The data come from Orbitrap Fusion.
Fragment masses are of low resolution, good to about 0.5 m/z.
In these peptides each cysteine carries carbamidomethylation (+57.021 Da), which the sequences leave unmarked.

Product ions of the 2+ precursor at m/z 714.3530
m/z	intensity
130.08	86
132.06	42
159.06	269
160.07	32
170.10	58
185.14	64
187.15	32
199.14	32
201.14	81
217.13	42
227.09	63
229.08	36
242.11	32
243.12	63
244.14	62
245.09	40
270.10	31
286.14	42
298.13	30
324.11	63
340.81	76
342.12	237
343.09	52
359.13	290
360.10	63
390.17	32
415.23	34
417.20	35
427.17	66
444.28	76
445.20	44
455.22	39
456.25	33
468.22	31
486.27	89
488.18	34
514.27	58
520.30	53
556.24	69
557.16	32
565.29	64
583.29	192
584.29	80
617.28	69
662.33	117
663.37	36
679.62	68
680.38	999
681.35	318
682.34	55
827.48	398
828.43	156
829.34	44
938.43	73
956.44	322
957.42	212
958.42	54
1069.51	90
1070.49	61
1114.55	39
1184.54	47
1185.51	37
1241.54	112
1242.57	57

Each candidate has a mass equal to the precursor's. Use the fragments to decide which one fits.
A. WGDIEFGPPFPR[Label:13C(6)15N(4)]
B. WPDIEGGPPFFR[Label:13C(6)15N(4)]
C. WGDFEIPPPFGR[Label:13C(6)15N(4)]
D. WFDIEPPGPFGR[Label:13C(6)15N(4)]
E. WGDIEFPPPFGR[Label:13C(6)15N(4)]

E. b and y ions matched in the spectrum: 10 for A, 2 for B, 11 for C, 4 for D and 13 for E.

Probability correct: 99%
Peak assignments: 185.14 [y1] | 242.11 [y2] | 244.14 [b2] | 340.81 [y6++] | 342.12 [b3-NH3] | 359.13 [b3] | 360.10 [b3 isotope] | 444.28 [a4] | 468.22 [y4-H2O] | 486.27 [y4] | 565.29 [y5-H2O] | 583.29 [y5 or b5-H2O] | 662.33 [y6-H2O] | 680.38 [y6] | 681.35 [y6 isotope] | 827.48 [y7] | 828.43 [y7 isotope] | 938.43 [y8-H2O] | 956.44 [y8] | 957.42 [y8 isotope] | 1069.51 [y9] | 1070.49 [y9 isotope] | 1184.54 [y10] | 1185.51 [y10 isotope] | 1241.54 [y11] | 1242.57 [y11 isotope]